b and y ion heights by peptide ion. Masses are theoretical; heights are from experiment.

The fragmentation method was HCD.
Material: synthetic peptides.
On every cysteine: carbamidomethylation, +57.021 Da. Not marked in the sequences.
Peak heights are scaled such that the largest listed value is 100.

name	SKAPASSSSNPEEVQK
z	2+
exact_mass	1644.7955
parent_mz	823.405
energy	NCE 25
Peak m/z	rel. int. (%)	label
216.134	41	b2+
275.171	9	y2+
287.171	47	b3+
455.261	8	b5+
503.282	13	y4+
542.293	10	b6+
680.323	100	y13++
715.842	84	y14++
729.378	17	y6+
750.352	10	b15++
917.432	19	b10+
930.453	13	y8+
1017.485	7	y9+
1104.517	15	y10+
1143.528	11	b12+
1191.549	21	y11+
1272.570	11	b13+
1359.639	94	y13+
1430.676	13	y14+

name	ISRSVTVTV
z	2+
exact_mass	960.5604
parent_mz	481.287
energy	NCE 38
Peak m/z	rel. int. (%)	label
118.086	46	y1+
201.123	38	b2+
219.134	92	y2+
272.166	1	b5++
322.690	2	b6++
357.224	17	b3+
422.748	3	b8++
444.257	12	b4+
543.325	22	b5+
644.373	100	b6+
743.441	54	b7+
761.452	4	y7+
844.489	12	b8+
848.484	4	y8+

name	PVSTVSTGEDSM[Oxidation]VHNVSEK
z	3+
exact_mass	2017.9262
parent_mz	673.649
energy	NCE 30
Peak m/z	rel. int. (%)	label
147.113	22	y1+
197.128	63	b2+
284.160	32	b3+
363.187	23	y3+
385.208	15	b4+
523.750	9	y9++
576.299	20	y5+
713.358	27	y6+
724.820	20	y13++
768.336	53	y14++
812.426	10	y7+
817.870	18	y15++
911.910	100	y17++
961.444	11	y18++
1347.584	9	y12+